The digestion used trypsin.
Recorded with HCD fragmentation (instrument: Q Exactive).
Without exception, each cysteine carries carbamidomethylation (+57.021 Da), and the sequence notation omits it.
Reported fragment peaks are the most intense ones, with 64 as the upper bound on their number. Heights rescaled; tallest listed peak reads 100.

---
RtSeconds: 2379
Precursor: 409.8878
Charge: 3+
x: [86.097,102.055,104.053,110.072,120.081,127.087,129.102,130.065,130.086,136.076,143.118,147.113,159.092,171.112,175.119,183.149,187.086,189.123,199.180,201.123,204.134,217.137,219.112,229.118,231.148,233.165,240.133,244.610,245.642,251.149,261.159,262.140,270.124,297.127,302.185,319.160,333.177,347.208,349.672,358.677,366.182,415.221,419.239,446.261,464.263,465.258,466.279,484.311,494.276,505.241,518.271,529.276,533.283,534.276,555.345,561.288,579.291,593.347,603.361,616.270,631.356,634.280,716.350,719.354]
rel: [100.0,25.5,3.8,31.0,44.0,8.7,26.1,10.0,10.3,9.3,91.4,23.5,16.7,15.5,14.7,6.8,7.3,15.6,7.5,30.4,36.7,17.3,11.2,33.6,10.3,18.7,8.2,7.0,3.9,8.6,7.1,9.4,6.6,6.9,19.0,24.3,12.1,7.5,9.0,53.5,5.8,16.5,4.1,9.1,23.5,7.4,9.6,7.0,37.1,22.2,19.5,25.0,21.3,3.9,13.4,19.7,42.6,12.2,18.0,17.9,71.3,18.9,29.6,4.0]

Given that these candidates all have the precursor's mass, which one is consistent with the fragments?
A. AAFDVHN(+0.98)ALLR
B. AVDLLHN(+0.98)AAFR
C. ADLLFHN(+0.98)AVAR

The answer is AVDLLHN(+0.98)AAFR, option B. The number of matched b and y ions is 1 for A, 8 for B and 1 for C.

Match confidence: high, 99%
Peak identities:
| m/z | ion |
|---|---|
| 86.097 | immonium L/I |
| 110.072 | immonium H |
| 120.081 | immonium F |
| 143.118 | a2 |
| 171.112 | b2 |
| 175.119 | y1 |
| 201.123 | int DL-CO |
| 219.112 | int AF |
| 229.118 | int DL |
| 251.149 | int LH |
| 358.677 | y6++ |
| 415.221 | y7++ |
| 464.263 | y4 |
| 518.271 | b10-H2O++ |
| 529.276 | y9++ |
| 579.291 | y5 |
| 631.356 | b6-H2O |
| 716.350 | y6 |